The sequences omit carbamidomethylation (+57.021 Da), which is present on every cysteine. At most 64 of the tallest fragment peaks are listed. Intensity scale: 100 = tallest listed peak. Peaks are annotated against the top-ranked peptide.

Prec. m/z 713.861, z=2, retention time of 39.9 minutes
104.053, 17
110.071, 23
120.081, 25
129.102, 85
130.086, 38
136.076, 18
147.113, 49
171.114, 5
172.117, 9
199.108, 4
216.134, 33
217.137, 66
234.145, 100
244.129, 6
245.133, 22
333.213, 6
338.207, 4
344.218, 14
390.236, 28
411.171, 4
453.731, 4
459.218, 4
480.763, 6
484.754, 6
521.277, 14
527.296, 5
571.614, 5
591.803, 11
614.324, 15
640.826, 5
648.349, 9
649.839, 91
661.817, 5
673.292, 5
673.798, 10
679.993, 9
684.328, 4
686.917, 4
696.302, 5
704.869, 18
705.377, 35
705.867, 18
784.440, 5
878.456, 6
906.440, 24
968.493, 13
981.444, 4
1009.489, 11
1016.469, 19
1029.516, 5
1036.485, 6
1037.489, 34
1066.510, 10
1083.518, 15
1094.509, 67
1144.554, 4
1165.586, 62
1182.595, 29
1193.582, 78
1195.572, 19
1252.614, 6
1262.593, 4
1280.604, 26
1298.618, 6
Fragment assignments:
- imm. M, 104.053
- y1-H2O, 129.102
- y1-NH3, 130.086
- imm. Y, 136.076
- y1, 147.113
- y2-H2O, 216.134
- a2, 217.137
- y2, 234.145
- int(GVS), 244.129
- b2, 245.133
- y3, 333.213
- y4, 390.236
- b7++, 453.731
- b4, 459.218
- y8++, 484.754
- y5, 521.277
- y10++, 591.803
- y11++, 648.349
- y6, 684.328
- parent-H2O++, 704.869
- a7, 878.456
- b7, 906.440
- y8, 968.493
- b8, 1037.489
- y9-NH3, 1066.510
- y9, 1083.518
- b9, 1094.509
- y10-NH3, 1165.586
- y10, 1182.595
- b10, 1193.582
- a11, 1252.614
- b11-H2O, 1262.593
- b11, 1280.604
Best candidate: MIVDRQYMGVSK (confidence 99%)
Formula: C61H103N17O18S2; Monoisotopic mass: 1425.7108 Da; Matched intensity: 70%; Cleavages seen: 10 of 11; Source protein: U3 small nucleolar RNA-associated protein 4 homolog (UTP4, Q969X6); Measured neutral mass: 1425.707 Da; Order not shown by the fragments: R5-Q6

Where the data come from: The sample is from Homo sapiens. Digestion enzyme: trypsin. These are HCD spectra.